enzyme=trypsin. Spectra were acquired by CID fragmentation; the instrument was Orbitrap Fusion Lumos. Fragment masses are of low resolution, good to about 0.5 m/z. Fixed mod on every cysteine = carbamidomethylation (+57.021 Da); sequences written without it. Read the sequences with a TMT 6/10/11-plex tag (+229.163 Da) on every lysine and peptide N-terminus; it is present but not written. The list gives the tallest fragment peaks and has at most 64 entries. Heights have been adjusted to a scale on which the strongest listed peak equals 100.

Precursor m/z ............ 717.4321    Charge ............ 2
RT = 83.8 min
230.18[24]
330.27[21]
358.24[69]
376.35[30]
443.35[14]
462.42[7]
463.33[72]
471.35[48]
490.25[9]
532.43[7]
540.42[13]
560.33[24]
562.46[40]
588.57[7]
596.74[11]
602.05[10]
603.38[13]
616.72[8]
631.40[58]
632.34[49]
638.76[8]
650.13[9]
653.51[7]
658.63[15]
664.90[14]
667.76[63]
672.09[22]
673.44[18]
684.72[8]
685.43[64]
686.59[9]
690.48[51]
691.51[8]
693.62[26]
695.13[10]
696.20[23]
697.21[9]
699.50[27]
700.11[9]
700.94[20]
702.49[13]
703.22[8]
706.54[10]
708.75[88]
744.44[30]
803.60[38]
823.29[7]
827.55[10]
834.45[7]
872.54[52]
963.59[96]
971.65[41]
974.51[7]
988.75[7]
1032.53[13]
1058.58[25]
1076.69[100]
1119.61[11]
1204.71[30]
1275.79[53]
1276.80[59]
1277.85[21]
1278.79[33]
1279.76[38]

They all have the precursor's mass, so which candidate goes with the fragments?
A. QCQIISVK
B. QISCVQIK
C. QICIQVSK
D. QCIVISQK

C, QICIQVSK. b and y ions that find a matching peak: 6 for A, 6 for B, 14 for C and 6 for D.

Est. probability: 99%
Assignments: a1 at 330.27, b1 at 358.24, y1 at 376.35, a2 at 443.35, y2 at 463.33, b2 at 471.35, y3 at 562.46, a3 at 603.38, b3 at 631.40, y4-NH3 at 673.44, y4 at 690.48, y4 isotope at 691.51, p-H2O(2+) at 708.75, b4 at 744.44, y5 at 803.60, b5 at 872.54, y6 at 963.59, b6 at 971.65, b7 at 1058.58, y7 at 1076.69